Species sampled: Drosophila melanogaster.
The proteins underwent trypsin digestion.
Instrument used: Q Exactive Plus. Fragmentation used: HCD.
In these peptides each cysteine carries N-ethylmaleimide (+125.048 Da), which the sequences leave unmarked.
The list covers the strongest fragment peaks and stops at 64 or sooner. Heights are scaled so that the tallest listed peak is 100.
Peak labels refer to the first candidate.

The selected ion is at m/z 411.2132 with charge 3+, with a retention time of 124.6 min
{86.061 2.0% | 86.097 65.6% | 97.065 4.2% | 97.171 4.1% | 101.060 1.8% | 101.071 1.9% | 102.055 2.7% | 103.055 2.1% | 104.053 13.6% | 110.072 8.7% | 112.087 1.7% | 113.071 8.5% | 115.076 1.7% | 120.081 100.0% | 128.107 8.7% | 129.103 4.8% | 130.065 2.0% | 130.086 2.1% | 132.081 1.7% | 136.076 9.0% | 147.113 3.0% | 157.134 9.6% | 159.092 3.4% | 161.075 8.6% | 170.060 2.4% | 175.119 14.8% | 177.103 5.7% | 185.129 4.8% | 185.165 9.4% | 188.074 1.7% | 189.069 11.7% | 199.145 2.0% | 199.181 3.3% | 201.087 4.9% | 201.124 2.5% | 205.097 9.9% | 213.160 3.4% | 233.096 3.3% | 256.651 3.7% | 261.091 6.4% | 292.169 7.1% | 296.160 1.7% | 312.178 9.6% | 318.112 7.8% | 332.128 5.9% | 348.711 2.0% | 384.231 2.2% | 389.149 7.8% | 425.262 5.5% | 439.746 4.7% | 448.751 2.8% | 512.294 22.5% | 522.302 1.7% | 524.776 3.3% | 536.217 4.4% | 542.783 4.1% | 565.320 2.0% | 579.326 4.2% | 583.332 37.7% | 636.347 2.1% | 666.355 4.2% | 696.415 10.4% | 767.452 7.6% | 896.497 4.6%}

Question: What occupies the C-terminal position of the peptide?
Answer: Residue: arginine (R).

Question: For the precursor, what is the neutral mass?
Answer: Neutral mass: 1230.618 Da; formula: (m/z − 1.00728) × 3.

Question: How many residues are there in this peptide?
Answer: Number of residues: 11.

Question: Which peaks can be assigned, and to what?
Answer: immonium F = 120.081, immonium L/I = 86.097, y5 = 583.332, y4 = 512.294, y1 = 175.119, immonium M = 104.053, GM internal = 189.069, y6 = 696.415, b2 = 205.097, AI-CO internal = 157.134, y2 = 312.178, immonium H = 110.072, GM-CO internal = 161.075, GMEA internal = 389.149, GME internal = 318.112, y7 = 767.452, y5++ = 292.169, ME internal = 261.091, MEA internal = 332.128, a2 = 177.103, y3 = 425.262, EA internal = 201.087, AI internal = 185.129, y8-H2O++ = 439.746, y8 = 896.497, b5 = 536.217, y10++ = 542.783, y4++ = 256.651, ME-CO internal = 233.096, y8++ = 448.751, immonium E = 102.055, SL internal = 201.124, y7++ = 384.231, y6++ = 348.711, y5-H2O = 565.320, immonium R-NH3 = 112.087

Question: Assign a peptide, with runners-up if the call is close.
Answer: FGMEAIASLHR
Estimated confidence: 99%
Other candidates: none

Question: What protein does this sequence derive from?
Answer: Stromal interaction molecule homolog (Stim, P83094), residues 142 to 152; it is shared, with other genes numbering 2.

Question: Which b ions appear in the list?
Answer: b2 and b5.